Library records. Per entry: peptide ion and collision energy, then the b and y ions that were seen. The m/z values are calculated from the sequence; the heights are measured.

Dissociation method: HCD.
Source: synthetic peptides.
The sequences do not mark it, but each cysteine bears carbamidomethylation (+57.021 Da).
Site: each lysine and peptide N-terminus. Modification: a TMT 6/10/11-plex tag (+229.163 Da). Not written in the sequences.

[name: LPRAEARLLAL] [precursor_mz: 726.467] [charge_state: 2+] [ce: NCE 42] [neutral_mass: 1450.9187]
mass	Relative	Annotation
132.102	13.0	y(1)
203.139	20.0	y(2)
316.223	2.0	y(3)
343.254	100.0	b(1)
398.748	10.0	b(5)++
434.266	5.0	b(6)++
512.317	43.0	b(7)++
555.343	33.0	y(10)++
568.859	12.0	b(8)++
585.408	4.0	y(5)
596.408	6.0	b(3)
625.401	17.0	b(9)++
656.445	44.0	y(6)
660.919	11.0	b(10)++
667.445	3.0	b(4)
785.488	4.0	y(7)
796.488	18.0	b(5)
856.525	16.0	y(8)
867.525	10.0	b(6)
1109.679	11.0	y(10)
$$$$

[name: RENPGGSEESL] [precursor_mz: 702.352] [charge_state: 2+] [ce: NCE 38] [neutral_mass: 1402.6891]
mass	Relative	Annotation
132.102	21.0	y(1)
219.134	35.0	y(2)
348.177	1.0	y(3)
386.271	10.0	b(1)
392.219	10.0	b(5)++
420.730	12.0	b(6)++
464.246	18.0	b(7)++
528.767	78.0	b(8)++
593.289	100.0	b(9)++
629.357	30.0	b(3)
636.805	40.0	b(10)++
726.410	1.0	b(4)
775.347	14.0	y(8)
783.431	4.0	b(5)
840.453	6.0	b(6)
889.390	1.0	y(9)
927.485	5.0	b(7)
1056.527	13.0	b(8)
1185.570	9.0	b(9)
1272.602	2.0	b(10)
$$$$

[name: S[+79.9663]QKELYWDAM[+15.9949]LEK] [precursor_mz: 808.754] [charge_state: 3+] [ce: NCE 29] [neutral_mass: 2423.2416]
mass	Relative	Annotation
376.276	86.0	y(1)
397.169	21.0	b(1)
441.746	17.0	b(3)++
505.318	52.0	y(2)
506.267	33.0	b(4)++
562.810	47.0	b(5)++
569.294	8.0	y(7)++
618.402	51.0	y(3)
644.341	77.0	b(6)++
737.381	32.0	b(7)++
765.438	21.0	y(4)
794.894	100.0	b(8)++
830.413	27.0	b(9)++
836.475	38.0	y(5)
903.931	13.0	b(10)++
951.502	27.0	y(6)
1137.581	19.0	y(7)
1300.645	7.0	y(8)
$$$$

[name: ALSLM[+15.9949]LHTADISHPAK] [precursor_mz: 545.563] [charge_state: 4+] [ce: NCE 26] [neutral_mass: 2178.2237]
mass	Relative	Annotation
272.686	100.0	y(3)++
376.276	40.0	y(1)
534.306	20.0	y(8)++
544.366	80.0	y(3)
584.830	20.0	y(9)++
649.852	40.0	b(10)++
749.910	40.0	b(12)++
818.440	20.0	b(13)++
$$$$

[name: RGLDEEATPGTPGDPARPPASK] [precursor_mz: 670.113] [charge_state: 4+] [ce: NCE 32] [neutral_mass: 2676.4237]
mass	Relative	Annotation
336.206	16.0	b(4)++
364.729	3.0	y(5)++
400.727	3.0	b(5)++
441.252	12.0	y(11)+++
465.248	9.0	b(6)++
474.935	2.0	y(12)+++
500.767	13.0	b(7)++
526.293	13.0	y(14)+++
526.824	100.0	y(8)++
551.291	33.0	b(8)++
559.976	3.0	y(15)+++
584.338	3.0	y(9)++
599.817	1.0	b(9)++
612.849	6.0	y(10)++
628.328	6.0	b(10)++
650.667	4.0	b(17)+++
661.375	51.0	y(11)++
671.404	3.0	b(4)
678.852	14.0	b(11)++
711.899	4.0	y(12)++
728.450	8.0	y(5)
740.409	12.0	y(13)++
788.936	49.0	y(14)++
813.402	33.0	b(14)++
839.460	4.0	y(15)++
874.978	3.0	y(16)++
929.489	2.0	b(6)
939.500	1.0	y(17)++
1000.526	4.0	b(7)
1004.021	4.0	y(18)++
1052.641	1.0	y(8)
1101.574	10.0	b(8)
1356.696	2.0	b(11)
$$$$

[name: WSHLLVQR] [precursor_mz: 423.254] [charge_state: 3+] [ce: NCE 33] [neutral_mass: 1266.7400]
mass	Relative	Annotation
175.119	22.0	y(1)
303.178	12.0	y(2)
320.674	55.0	b(3)++
377.216	17.0	b(4)++
383.240	3.0	y(6)++
402.246	49.0	y(3)
416.250	13.0	b(1)
426.756	2.0	y(7)++
433.758	5.0	b(5)++
483.292	1.0	b(6)++
503.282	47.0	b(2)
515.330	100.0	y(4)
628.414	43.0	y(5)
640.340	49.0	b(3)
753.424	3.0	b(4)
765.473	2.0	y(6)
852.505	2.0	y(7)
$$$$

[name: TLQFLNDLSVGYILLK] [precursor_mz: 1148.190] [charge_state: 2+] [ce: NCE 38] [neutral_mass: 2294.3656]
mass	Relative	Annotation
331.218	46.0	b(1)
376.276	74.0	y(1)
444.302	41.0	b(2)
489.360	44.0	y(2)
572.361	100.0	b(3)
602.444	48.0	y(3)
675.416	5.0	y(10)++
715.528	18.0	y(4)
719.429	61.0	b(4)
832.513	34.0	b(5)
878.591	10.0	y(5)
935.613	35.0	y(6)
946.556	18.0	b(6)
1034.681	11.0	y(7)
1061.583	72.0	b(7)
1121.713	16.0	y(8)
1174.667	22.0	b(8)
1234.797	13.0	y(9)
1261.699	17.0	b(9)
1349.824	5.0	y(10)
1360.767	10.0	b(10)
1417.789	14.0	b(11)
1463.867	9.0	y(11)
1576.951	4.0	y(12)
1580.852	10.0	b(12)
1693.936	5.0	b(13)
$$$$

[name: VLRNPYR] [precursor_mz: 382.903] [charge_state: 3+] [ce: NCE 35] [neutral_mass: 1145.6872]
mass	Relative	Annotation
175.119	100.0	y(1)
218.121	9.0	y(3)++
299.716	29.0	b(3)++
329.239	46.0	b(1)
338.182	15.0	y(2)
353.193	3.0	y(5)++
356.737	34.0	b(4)++
405.263	10.0	b(5)++
435.235	41.0	y(3)
442.323	22.0	b(2)
549.278	17.0	y(4)
598.424	8.0	b(3)
$$$$

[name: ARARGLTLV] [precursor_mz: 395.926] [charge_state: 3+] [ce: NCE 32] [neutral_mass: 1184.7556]
mass	Relative	Annotation
118.086	78.6	y(1)
229.158	11.9	b(2)++
231.170	21.4	y(2)
342.727	9.5	b(4)++
371.238	11.9	b(5)++
427.780	21.4	b(6)++
478.304	100.0	b(7)++
534.846	35.7	b(8)++
729.462	2.4	y(7)
$$$$

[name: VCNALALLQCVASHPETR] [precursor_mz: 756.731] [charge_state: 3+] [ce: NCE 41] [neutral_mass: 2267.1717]
mass	Relative	Annotation
175.119	17.0	y(1)
276.167	28.0	y(2)
329.239	11.0	b(1)
489.269	5.0	b(2)
502.262	39.0	y(4)
603.312	33.0	b(3)
639.321	10.0	y(5)
674.349	85.0	b(4)
726.353	18.0	y(6)
787.433	58.0	b(5)
797.390	28.0	y(7)
858.471	100.0	b(6)
896.458	22.0	y(8)
971.555	42.0	b(7)
1056.489	27.0	y(9)
1084.639	13.0	b(8)
1184.548	23.0	y(10)
1297.632	10.0	y(11)
$$$$

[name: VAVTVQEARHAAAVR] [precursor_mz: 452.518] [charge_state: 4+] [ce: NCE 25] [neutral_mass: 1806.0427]
mass	Relative	Annotation
175.119	5.0	y(1)
244.153	1.0	y(5)++
329.239	3.0	b(1)
345.224	3.0	y(3)
370.204	6.0	y(10)+++
390.733	2.0	y(7)++
400.276	20.0	b(2)
403.227	9.0	y(11)+++
416.262	8.0	y(4)
426.252	15.0	y(8)++
436.909	6.0	y(12)+++
440.924	3.0	b(10)+++
464.603	3.0	b(11)+++
487.299	5.0	y(5)
488.282	2.0	b(12)+++
490.773	36.0	y(9)++
499.344	29.0	b(3)
554.802	100.0	y(10)++
592.353	5.0	b(9)++
600.392	40.0	b(4)
604.336	30.0	y(11)++
624.358	2.0	y(6)
654.860	17.0	y(12)++
660.883	5.0	b(10)++
699.460	8.0	b(5)
$$$$

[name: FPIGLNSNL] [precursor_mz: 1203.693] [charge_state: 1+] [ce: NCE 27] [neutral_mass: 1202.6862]
mass	Relative	Annotation
377.239	54.0	b(1)
447.220	2.0	y(4)
474.291	6.0	b(2)
560.304	1.0	y(5)
587.375	36.0	b(3)
617.325	3.0	y(6)
644.397	17.0	b(4)
730.409	1.0	y(7)
757.481	32.0	b(5)
827.462	100.0	y(8)
871.524	23.0	b(6)
958.556	14.0	b(7)
1072.599	19.0	b(8)
$$$$

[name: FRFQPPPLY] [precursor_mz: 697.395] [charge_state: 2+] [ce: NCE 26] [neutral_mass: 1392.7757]
mass	Relative	Annotation
182.081	5.0	y(1)
392.218	5.0	y(3)
404.737	6.0	b(4)++
453.263	26.0	b(5)++
489.271	25.0	y(4)
501.790	67.0	b(6)++
533.340	4.0	b(2)
550.316	35.0	b(7)++
586.324	72.0	y(5)
606.858	100.0	b(8)++
680.408	5.0	b(3)
808.467	77.0	b(4)
905.519	15.0	b(5)
1002.572	3.0	b(6)
1017.552	3.0	y(8)
1212.709	5.0	b(8)
$$$$